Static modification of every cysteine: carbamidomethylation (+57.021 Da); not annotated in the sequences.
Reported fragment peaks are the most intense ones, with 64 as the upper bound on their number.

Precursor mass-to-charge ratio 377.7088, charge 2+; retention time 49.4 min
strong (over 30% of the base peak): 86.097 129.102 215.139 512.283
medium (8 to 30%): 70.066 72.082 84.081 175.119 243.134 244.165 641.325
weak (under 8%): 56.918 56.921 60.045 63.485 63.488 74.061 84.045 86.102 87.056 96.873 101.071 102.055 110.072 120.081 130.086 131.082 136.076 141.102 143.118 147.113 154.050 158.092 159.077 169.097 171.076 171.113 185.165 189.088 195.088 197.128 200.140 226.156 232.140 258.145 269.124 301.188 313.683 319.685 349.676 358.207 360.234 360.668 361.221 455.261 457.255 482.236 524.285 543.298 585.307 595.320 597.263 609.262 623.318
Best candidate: LEGPNPK
Certainty: very high, 99%
Modifications: none
Molecular formula: C33H55N9O11
Calculated mass: 753.4021 Da
Error: +1.2 ppm
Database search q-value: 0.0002
Order taken from the database: none
Peak identities: {"147.113": "y1", "244.165": "y2", "358.207": "y3", "455.261": "y4", "512.283": "y5", "641.325": "y6", "243.134": "b2", "129.102": "y1-H2O", "130.086": "y1-NH3", "226.156": "y2-H2O", "623.318": "y6-H2O", "215.139": "a2", "269.124": "GPN internal", "70.066": "immonium P", "84.045": "immonium E-H2O", "84.081": "immonium K-NH3", "86.097": "immonium L/I", "87.056": "immonium N", "102.055": "immonium E"}

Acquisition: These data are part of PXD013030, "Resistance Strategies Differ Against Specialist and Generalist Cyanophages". Sample details: organism: Synechococcus; treatment: cyanophage infection. Proteins were subjected to digestion with trypsin. Fragmentation was carried out by HCD, with Q Exactive as the instrument.